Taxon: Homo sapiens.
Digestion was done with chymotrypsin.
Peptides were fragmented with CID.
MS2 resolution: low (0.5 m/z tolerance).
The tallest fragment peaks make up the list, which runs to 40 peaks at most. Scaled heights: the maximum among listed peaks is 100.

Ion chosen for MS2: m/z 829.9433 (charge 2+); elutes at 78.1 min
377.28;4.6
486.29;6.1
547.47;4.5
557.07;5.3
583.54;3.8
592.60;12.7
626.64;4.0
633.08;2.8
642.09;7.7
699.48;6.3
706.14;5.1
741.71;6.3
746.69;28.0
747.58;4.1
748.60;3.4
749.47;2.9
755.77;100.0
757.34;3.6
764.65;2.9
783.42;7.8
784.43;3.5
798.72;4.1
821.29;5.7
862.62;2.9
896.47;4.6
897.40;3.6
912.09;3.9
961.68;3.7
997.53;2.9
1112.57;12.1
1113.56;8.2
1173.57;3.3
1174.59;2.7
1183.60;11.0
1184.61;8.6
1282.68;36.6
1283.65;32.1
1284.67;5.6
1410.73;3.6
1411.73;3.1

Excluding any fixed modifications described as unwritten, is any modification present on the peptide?
No modifications to list.

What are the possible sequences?
RLSEPAELTDAVKVM (confidence 0.99)

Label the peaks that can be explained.
377.28 is y3 | 486.29 is b4 | 547.47 is y5 | 592.60 is b11++ | 746.69 is b14-H2O++ | 755.77 is b14++ | 783.42 is b7 | 784.43 is b7 13C | 896.47 is b8 | 997.53 is b9 | 1112.57 is b10 | 1113.56 is b10 13C | 1173.57 is y11 | 1174.59 is y11 13C | 1183.60 is b11 | 1184.61 is b11 13C | 1282.68 is b12 | 1283.65 is b12 13C | 1410.73 is b13 | 1411.73 is b13 13C

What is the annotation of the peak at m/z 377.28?
Peak m/z 377.28 -> y3: the last 3 residues (KVM), charge 1+.

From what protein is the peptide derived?
Prostate-specific antigen (KLK3, P07288), residues 125 to 139.